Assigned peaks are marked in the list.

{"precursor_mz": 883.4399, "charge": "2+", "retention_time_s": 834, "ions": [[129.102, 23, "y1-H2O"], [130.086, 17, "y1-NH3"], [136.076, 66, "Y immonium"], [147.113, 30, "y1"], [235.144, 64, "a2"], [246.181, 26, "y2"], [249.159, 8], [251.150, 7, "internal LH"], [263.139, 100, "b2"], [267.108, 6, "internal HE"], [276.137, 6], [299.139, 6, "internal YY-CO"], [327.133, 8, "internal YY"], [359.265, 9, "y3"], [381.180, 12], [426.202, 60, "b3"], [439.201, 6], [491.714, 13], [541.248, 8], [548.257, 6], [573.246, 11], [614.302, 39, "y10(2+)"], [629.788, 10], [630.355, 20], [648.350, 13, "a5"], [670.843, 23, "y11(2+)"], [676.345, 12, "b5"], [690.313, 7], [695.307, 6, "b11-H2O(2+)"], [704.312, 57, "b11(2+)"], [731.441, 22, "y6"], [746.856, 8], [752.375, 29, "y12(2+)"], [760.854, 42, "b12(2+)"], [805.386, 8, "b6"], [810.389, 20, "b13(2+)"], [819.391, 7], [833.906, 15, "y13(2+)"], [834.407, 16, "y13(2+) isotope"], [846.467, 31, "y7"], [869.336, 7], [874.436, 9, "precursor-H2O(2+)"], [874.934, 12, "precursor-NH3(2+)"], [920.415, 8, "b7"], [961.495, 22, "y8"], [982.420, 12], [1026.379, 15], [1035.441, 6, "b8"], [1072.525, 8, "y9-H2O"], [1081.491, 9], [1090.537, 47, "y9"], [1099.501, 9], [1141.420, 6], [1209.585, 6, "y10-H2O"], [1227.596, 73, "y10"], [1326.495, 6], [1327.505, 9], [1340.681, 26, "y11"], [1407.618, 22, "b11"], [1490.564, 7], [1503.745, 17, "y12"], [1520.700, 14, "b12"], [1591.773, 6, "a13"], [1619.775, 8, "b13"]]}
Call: VYYLHEDDRSEIVK (99%)
Modifications: none; Calculated monoisotopic mass: 1764.8683 Da; From protein: Coenzyme F420H(2) oxidase (fpaA, O27404); Position in protein: 290-303; Organism: Methanothermobacter thermautotrophicus; Stretches of unproven order: R9-E11

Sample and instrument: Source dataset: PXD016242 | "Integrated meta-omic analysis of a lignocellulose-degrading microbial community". Sample conditions: organism: SEM1b microbial consortium (Ruminiclostridium thermocellum, Coprothermobacter proteolyticus, Methanothermobacter thermautotrophicus and others); material: cells from culture; medium: spruce cellulose medium; time: 13 h. Cleaved with trypsin. Precursors were fragmented using HCD; instrument: Q Exactive.